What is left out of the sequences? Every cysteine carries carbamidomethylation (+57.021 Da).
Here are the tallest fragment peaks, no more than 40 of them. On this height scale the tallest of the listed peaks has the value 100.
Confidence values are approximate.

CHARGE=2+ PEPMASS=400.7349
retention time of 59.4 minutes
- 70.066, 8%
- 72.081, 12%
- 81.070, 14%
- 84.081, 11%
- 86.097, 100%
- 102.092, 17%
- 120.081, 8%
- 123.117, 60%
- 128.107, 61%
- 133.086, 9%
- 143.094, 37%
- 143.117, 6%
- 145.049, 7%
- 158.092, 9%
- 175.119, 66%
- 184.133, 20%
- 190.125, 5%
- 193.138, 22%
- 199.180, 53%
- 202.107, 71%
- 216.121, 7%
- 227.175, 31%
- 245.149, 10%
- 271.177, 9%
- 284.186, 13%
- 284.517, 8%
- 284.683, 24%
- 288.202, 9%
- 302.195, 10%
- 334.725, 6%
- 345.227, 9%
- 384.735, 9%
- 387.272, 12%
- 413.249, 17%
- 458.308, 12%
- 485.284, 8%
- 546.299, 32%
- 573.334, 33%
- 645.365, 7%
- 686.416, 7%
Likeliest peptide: [+42.0106]-IVSGNLR
Match confidence: fairly high
Competing matches: none found
Modifications: acetylation on the N-terminus | Monoisotopic mass: 799.4552 Da | Share of listed intensity explained: 39%
Peaks accounted for:
- 70.066, 8% [unassigned]
- 72.081, 12% [immonium V]
- 81.070, 14% [unassigned]
- 84.081, 11% [unassigned]
- 86.097, 100% [immonium L/I]
- 102.092, 17% [unassigned]
- 120.081, 8% [unassigned]
- 123.117, 60% [unassigned]
- 128.107, 61% [a1]
- 133.086, 9% [unassigned]
- 143.094, 37% [unassigned]
- 143.117, 6% [unassigned]
- 145.049, 7% [unassigned]
- 158.092, 9% [y1-NH3]
- 175.119, 66% [y1]
- 184.133, 20% [unassigned]
- 190.125, 5% [unassigned]
- 193.138, 22% [unassigned]
- 199.180, 53% [unassigned]
- 202.107, 71% [unassigned]
- 216.121, 7% [unassigned]
- 227.175, 31% [a2]
- 245.149, 10% [unassigned]
- 271.177, 9% [y2-NH3]
- 284.186, 13% [unassigned]
- 284.517, 8% [unassigned]
- 284.683, 24% [unassigned]
- 288.202, 9% [y2]
- 302.195, 10% [unassigned]
- 334.725, 6% [unassigned]
- 345.227, 9% [unassigned]
- 384.735, 9% [unassigned]
- 387.272, 12% [unassigned]
- 413.249, 17% [unassigned]
- 458.308, 12% [unassigned]
- 485.284, 8% [unassigned]
- 546.299, 32% [y5]
- 573.334, 33% [unassigned]
- 645.365, 7% [y6]
- 686.416, 7% [unassigned]

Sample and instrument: The sample analysed here came from Mus musculus. Jejunum enterocyte lysates (Triton X-100/NP40); lactose-agarose pull-down with on-bead trypsin/LysC digestion, or Gal3-His Ni-NTA pull-down, SDS-PAGE band, in-gel digestion, StageTip desalting; nanoLC-MS/MS on Q Exactive HF-X or Orbitrap Fusion. Conditions of this sample: strain: C57BL/6; material: jejunum enterocytes. The peptides come from proteins digested with trypsin. Fragmentation was carried out by HCD.